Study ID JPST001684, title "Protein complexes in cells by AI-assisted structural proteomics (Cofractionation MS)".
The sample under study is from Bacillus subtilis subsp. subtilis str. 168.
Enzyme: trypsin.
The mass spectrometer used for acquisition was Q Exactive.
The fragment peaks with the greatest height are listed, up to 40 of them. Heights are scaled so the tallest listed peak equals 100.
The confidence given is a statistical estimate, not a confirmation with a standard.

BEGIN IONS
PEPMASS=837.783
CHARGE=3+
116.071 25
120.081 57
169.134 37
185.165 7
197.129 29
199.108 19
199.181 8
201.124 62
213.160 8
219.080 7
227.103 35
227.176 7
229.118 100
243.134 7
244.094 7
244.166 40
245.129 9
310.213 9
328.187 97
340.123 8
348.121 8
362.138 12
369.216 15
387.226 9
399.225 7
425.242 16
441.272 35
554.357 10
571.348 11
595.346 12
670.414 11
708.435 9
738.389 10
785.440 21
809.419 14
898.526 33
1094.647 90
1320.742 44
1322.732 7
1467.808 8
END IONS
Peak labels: y2 +PK at 244.166, y3 +E(me) at 387.226, y5 +AI at 571.348, y6 +V at 670.414, y7 +D at 785.440, y8 +I at 898.526, y10 +PV at 1094.647, y12 +PE at 1320.742, y13 +F at 1467.808, b2 +DL at 229.118, b3 +V at 328.187, b4 +I at 441.272, b5 +L at 554.357, y3-H2O at 369.216, a2 at 201.124, internal PV-CO at 169.134, internal LV-CO at 185.165, internal PV at 197.129, internal PE-CO at 199.108, internal IL-CO at 199.181, internal LV at 213.160, internal SM at 219.080, internal PE at 227.103, internal IL at 227.176, internal FP at 245.129, internal PVI at 310.213, internal SME at 348.121, internal E(me)SM at 362.138, internal IDVA at 399.225, internal PVID at 425.242, internal PVIDVA at 595.346, imm(F) at 120.081
Sequences that fit:
1. DLVILE(me)SMEFPEPVIDVAIE(me)PK - 0.45
2. DLVILESME(me)FPEPVIDVAIE(me)PK - 0.45
The fragments leave the site open.